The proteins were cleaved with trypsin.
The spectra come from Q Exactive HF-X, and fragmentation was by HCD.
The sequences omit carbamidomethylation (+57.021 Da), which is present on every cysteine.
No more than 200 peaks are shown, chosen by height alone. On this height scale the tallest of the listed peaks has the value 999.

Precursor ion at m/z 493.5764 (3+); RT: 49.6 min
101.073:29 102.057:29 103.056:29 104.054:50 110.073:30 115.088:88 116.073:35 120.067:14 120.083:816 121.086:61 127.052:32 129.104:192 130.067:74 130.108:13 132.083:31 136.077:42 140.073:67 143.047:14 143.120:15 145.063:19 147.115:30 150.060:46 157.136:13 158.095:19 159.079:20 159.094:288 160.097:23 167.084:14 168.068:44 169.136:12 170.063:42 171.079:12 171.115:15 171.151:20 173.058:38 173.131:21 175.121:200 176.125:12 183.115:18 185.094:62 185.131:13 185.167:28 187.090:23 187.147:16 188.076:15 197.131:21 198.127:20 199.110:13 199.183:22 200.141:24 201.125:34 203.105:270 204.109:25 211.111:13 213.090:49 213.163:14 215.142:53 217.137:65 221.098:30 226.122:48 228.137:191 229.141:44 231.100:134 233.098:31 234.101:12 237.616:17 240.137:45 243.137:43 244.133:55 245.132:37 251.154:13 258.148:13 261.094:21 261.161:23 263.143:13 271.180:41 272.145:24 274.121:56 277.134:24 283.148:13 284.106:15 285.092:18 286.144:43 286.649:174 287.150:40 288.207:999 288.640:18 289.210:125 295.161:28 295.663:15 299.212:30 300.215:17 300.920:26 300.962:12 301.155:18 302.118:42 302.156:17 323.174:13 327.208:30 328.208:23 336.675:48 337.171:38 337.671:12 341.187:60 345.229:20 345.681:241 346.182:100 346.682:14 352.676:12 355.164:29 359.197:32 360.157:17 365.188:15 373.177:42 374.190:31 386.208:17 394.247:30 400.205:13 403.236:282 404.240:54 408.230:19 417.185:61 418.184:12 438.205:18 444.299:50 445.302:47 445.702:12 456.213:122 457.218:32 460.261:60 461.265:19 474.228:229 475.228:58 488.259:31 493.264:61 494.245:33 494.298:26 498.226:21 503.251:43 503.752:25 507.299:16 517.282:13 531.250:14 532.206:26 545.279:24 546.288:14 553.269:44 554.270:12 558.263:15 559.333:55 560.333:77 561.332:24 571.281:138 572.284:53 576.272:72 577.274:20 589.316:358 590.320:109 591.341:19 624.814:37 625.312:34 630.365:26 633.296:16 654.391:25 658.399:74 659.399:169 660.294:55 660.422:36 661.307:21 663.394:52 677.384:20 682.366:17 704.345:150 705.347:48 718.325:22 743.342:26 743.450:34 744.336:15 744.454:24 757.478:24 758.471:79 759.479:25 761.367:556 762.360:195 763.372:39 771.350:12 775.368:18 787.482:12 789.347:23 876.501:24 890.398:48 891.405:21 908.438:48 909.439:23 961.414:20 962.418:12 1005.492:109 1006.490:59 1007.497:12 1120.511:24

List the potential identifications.
TEKDPFGDWDIR [0.99]

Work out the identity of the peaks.
y2 (288.207), imm(F) (120.083), y6 (761.367), y4 (589.316), imm(W) (159.094), y3 (403.236), a2 (203.105), b4 (474.228), y1 (175.121), y4-NH3++ (286.649), y5 (704.345), b5 (571.281), b2 (231.100), y2 M+1 (289.210), b4-H2O (456.213), y8 (1005.492), y4 M+1 (590.320), internal PF-CO (217.137), internal DPFG (417.185), imm(F) M+1 (121.086), b3-H2O (341.187), y8 M+1 (1006.490), b4 M+1 (475.228), internal DW-CO (274.121), internal KD (244.133), y3 M+1 (404.240), b5 M+1 (572.284), b2-H2O (213.090), y5 M+1 (705.347), b8 (890.398), y7 (908.438), internal EK-H2O (240.137), b5-H2O (553.269), b5++ (286.144), y8++ (503.251), internal DW (302.118), internal EKD (373.177), y2-NH3 (271.180), y4-NH3++ M+1 (287.150), internal GD (173.058), y10++ (624.814), internal PF (245.132), y10++ M+1 (625.312), b3 (359.197), b4-H2O M+1 (457.218), internal KDPF (488.259), internal EKD-H2O (355.164), imm(E) (102.057), y4++ (295.161), a2 M+1 (204.109), y8++ M+1 (503.752), y9 (1120.511), b5-H2O++ (277.134), y7 M+1 (909.439), imm(W) M+1 (160.097), b8 M+1 (891.405), y1-NH3 (158.095), internal GD-CO (145.063), b7 (775.368), y3-NH3 (386.208), b4++ (237.616), internal PFG (302.156), internal DPF (360.157), y6-NH3 (744.336), y4++ M+1 (295.663), internal EK (258.148), y5++ (352.676), b5-H2O M+1 (554.270), b8++ (445.702), y1 M+1 (176.125), y8 M+2 (1007.497)
Another precursor seems to contribute: GGLVVDVGIR [z=2] - b3 (228.137), b4 (327.208), y3 (345.229), y4 (444.299), y6 (658.399)